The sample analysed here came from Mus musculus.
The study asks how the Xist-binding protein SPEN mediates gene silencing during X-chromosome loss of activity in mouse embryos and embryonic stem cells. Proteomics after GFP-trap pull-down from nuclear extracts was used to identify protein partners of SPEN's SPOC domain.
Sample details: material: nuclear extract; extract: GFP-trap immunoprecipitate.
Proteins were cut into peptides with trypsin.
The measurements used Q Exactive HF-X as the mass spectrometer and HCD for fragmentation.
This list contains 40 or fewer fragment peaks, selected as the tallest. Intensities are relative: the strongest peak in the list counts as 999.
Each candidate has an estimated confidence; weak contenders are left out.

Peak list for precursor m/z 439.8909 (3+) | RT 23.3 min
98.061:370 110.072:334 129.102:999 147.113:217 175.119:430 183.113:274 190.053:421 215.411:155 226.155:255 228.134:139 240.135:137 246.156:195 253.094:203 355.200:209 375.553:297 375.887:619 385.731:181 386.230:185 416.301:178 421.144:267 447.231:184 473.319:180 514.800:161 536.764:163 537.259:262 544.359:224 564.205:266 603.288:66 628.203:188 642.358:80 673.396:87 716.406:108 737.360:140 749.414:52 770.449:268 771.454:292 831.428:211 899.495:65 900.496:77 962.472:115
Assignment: LNQMDQDKVAR [firm]
Theoretical neutral mass: 1316.6507 Da
Precursor mass error: +0.1 ppm
Backbone bonds with an ion: 7 of 10
Source protein: DNA replication licensing factor MCM2 (Mcm2, P97310)
Species: Mus musculus
Observed mass: 1316.651 Da
Residues the ladder does not order: L1-N2, Q6-D7, K8-V9
Annotation:
| m/z | ion |
|---|---|
| 175.12 | y1 |
| 246.16 | y2 |
| 473.32 | y4 |
| 716.41 | y6 |
| 831.43 | y7 |
| 962.47 | y8 |
| 228.13 | b2 |
| 536.76 | b9++ |
| 537.26 | y9-NH3++ |